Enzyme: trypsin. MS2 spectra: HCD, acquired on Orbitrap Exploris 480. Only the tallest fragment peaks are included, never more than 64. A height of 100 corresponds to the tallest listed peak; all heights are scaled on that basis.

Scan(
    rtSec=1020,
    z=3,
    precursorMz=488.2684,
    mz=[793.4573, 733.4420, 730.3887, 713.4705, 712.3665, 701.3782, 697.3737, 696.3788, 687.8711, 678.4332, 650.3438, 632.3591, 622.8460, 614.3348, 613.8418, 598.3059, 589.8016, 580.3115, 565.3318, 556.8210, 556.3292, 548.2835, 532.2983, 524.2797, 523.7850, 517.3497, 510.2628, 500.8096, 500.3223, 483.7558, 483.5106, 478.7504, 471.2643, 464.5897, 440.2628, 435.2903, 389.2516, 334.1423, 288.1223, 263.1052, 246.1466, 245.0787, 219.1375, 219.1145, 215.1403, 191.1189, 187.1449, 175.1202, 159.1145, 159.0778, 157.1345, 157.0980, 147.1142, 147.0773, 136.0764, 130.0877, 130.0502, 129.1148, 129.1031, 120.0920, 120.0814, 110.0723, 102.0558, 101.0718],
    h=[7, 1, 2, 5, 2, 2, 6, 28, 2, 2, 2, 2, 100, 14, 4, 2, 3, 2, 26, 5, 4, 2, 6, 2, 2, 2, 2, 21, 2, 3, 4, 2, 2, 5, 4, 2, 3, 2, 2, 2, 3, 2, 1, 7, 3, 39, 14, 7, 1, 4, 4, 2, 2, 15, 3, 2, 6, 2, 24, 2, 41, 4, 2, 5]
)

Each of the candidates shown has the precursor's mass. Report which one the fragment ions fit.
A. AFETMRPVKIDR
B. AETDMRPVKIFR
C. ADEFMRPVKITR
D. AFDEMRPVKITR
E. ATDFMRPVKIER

D

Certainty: near certain, 99%
Peak identities: imm E at 102.0558, imm F at 120.0814, imm R at 129.1148, y1 at 175.1202, internal IT-CO at 187.1449, a2 at 191.1189, internal IT at 215.1403, b2 at 219.1145, internal DE at 245.0787, internal FD at 263.1052, b3 at 334.1423, y3 at 389.2516, y7++ at 435.2903, y11+++ at 464.5897, y4-NH3 at 500.3223, y8++ at 500.8096, y4 at 517.3497, y9-H2O++ at 556.3292, y9-NH3++ at 556.8210, y9++ at 565.3318, y10-H2O++ at 613.8418, y10-NH3++ at 614.3348, y10++ at 622.8460, y11-NH3++ at 687.8711, y11++ at 696.3788, y6 at 713.4705